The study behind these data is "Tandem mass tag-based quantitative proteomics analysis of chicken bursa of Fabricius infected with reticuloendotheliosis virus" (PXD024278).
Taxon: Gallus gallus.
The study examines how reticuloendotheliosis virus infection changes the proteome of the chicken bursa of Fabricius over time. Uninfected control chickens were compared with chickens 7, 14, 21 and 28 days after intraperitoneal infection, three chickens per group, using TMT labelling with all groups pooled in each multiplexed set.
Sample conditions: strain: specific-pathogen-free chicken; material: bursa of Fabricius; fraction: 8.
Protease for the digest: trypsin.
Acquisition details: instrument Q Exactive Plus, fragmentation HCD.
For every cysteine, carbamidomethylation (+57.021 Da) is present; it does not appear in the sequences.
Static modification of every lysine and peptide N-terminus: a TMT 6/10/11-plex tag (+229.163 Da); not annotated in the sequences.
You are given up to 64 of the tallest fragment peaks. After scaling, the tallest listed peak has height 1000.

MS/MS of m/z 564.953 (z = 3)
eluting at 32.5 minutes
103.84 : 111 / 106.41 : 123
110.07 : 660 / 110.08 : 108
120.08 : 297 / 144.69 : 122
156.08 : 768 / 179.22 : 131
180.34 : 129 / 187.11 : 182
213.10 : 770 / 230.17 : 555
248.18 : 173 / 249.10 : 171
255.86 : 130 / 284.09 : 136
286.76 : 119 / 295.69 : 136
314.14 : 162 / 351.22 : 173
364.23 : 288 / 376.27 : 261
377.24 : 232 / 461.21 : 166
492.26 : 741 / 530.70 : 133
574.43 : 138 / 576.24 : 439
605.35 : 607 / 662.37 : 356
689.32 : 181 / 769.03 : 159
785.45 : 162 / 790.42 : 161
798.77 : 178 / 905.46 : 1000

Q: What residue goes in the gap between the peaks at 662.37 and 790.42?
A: The distance between the peaks is 128.05, which fits the residue mass of glutamine (Q), 128.06.

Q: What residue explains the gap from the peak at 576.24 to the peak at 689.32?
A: The gap comes to 113.08. The residue that fits is leucine or isoleucine (L/I), residue mass 113.08.

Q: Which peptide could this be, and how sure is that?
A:
* FDLGQDVIDFTGH: 99%

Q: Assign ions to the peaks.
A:
ion	m/z
imm H	110.07
imm F	120.08
y1	156.08
y2	213.10
whole tag	230.17
y3	314.14
b1	377.24
y4	461.21
b2	492.26
y5	576.24
b3	605.35
b4	662.37
y6	689.32
b5	790.42
b6	905.46

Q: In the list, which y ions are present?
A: y1, y2, y3, y4, y5 and y6.

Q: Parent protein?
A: Rab GDP dissociation inhibitor (GDI1, A0A8V0XWE1), residues 175 to 187; the same sequence is also encoded elsewhere (other genes: 1).

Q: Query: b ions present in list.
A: b1, b2, b3, b4, b5 and b6.

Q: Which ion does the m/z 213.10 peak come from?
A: The m/z 213.10 peak is y2, meaning the last 2 residues (GH), charge 1+.